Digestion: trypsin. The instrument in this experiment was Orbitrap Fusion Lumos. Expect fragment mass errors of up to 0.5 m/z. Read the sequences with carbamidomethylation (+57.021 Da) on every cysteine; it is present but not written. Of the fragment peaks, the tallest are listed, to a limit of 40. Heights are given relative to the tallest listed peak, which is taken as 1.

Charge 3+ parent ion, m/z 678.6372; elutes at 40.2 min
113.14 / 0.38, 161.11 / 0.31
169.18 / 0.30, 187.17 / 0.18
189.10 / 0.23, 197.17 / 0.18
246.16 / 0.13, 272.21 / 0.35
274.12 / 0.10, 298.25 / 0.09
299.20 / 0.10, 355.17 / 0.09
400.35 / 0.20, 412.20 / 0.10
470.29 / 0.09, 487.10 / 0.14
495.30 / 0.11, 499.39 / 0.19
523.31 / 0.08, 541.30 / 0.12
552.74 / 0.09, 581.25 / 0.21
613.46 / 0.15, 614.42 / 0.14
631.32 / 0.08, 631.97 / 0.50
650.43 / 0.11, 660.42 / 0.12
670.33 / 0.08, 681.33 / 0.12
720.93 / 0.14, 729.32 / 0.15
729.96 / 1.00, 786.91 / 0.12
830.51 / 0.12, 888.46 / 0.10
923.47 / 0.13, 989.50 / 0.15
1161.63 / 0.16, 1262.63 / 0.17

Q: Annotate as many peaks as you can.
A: 272.21 y2 +PR | 400.35 y3 +K | 499.39 y4 +V | 613.46 y5 +N | 888.46 y7 +CD | 989.50 y8 +T | 495.30 y8++ | 552.74 y9++ +N | 581.25 y10++ +G | 631.32 y11++ +T | 681.33 y12++ +V | 729.32 y13++ +P | 523.31 b10++

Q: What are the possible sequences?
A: (+42.01)-M(+15.99)GESNPVTGNTCDNVKPR [99%]

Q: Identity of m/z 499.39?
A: Identity of m/z 499.39: y4 - the last 4 residues (VKPR), charge 1+.